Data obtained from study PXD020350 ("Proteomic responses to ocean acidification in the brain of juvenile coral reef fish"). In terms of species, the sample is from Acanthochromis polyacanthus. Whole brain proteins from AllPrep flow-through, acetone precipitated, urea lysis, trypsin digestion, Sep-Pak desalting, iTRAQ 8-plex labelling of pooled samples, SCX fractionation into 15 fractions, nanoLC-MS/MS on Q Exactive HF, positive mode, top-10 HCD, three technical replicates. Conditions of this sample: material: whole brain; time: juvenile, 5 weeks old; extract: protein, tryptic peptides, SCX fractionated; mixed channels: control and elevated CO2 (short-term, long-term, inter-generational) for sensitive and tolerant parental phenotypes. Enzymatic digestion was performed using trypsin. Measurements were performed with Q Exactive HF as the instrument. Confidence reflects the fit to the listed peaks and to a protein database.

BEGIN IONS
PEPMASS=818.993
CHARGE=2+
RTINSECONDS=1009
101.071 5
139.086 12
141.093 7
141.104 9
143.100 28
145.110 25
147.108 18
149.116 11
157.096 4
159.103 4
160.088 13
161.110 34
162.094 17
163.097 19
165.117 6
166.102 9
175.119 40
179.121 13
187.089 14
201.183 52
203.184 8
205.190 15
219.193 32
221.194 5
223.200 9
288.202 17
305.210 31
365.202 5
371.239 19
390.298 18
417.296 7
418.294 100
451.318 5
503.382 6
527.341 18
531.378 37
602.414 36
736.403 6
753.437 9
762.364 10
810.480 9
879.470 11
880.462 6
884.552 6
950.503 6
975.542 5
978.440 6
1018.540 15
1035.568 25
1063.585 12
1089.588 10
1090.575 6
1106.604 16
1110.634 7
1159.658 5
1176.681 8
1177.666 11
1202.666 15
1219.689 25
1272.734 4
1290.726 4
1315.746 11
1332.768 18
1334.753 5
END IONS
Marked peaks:
175.12: y1
305.21: whole tag
371.24: y3
390.30: a1
418.29: b1
503.38: a2
527.34: y4
531.38: b2
602.41: b3
736.40: y6-NH3
753.44: y6
810.48: prec-NH3^2
884.55: b6
1018.54: y9-NH3
1035.57: y9
1089.59: y10-NH3
1106.60: y10
1110.63: b8
1202.67: y11-NH3
1219.69: y11
Leading candidate: (+304.21)-IIAPANPERPVR, very high, 99%
Mods: an iTRAQ 8-plex tag on the N-terminus | Calculated monoisotopic mass: 1635.9727 Da | Bond coverage: 7 of 11 | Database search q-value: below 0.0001 | Precursor neutral mass: 1635.971 Da | Order not fixed by the main ion series: P4-N6, P7-E8, P10-V11